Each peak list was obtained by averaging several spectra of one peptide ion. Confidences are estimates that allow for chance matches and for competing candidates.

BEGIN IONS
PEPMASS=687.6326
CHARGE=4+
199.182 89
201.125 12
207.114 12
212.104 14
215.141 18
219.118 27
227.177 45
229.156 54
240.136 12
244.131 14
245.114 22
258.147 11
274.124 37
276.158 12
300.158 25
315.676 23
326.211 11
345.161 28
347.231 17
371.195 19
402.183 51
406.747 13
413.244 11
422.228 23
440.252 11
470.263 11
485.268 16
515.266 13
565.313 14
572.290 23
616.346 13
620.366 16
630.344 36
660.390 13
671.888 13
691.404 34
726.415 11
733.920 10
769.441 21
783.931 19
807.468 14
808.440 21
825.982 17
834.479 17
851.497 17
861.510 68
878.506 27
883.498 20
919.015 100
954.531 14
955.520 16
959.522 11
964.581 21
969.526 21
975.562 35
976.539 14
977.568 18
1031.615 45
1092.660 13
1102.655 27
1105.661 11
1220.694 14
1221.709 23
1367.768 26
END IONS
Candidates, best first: {"M[Oxidation]VVRQPLELVDMVEKLDLYITVK": 0.99}
Mods: oxidation on M1
Chemical formula: C124H211N29O36S2
Bonds covered: 10 of 22
Protein match: Small ribosomal subunit protein uS9 (rpsI, P0A7X3)
Taxon: Escherichia coli
Fragment ions:
a2: 219.12
y2-NH3: 229.16
b5++: 315.68
y3: 347.23
b8++: 485.27
b5: 630.34
y12++: 726.42
y13++: 783.93
y21+++: 834.48
y7: 851.50
y16++: 954.53
y8: 964.58
b8: 969.53
y10: 1221.71

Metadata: This one is from Escherichia coli. Ion dissociation was performed by HCD.